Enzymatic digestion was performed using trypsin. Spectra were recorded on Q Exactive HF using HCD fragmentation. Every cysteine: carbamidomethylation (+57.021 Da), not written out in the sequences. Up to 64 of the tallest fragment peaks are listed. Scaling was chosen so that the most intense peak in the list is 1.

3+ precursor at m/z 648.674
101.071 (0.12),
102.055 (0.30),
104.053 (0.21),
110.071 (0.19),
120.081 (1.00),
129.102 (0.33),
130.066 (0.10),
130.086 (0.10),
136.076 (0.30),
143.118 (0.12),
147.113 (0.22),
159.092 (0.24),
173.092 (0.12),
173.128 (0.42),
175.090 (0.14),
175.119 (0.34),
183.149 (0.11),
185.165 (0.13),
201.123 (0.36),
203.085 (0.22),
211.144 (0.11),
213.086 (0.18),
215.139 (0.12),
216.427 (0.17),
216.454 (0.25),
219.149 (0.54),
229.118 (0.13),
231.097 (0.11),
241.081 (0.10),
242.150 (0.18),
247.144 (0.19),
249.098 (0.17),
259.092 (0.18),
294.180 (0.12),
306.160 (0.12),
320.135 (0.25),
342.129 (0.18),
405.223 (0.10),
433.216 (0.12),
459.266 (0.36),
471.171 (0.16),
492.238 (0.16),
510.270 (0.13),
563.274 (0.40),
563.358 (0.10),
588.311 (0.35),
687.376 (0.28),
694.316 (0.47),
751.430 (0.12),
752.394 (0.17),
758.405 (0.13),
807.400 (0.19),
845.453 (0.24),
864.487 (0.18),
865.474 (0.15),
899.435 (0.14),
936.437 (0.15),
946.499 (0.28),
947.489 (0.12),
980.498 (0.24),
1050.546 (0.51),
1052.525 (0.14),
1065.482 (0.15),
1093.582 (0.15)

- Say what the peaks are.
  101.071: Imm-Q; 102.055: Imm-E; 173.128: a2; 175.119: y1; 201.123: b2; 459.266: y4; 588.311: y5; 687.376: y6; 758.405: y7; 807.400: y15-NH3 2+; 845.453: y8; 899.435: b8; 946.499: y9; 980.498: b9-H2O

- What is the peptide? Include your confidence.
  TVLQIDDNVTSAVEGINR
Reliability: 0.99

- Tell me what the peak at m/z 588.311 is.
  Peak m/z 588.311 -> y5: the last 5 residues (EGINR), charge 1+.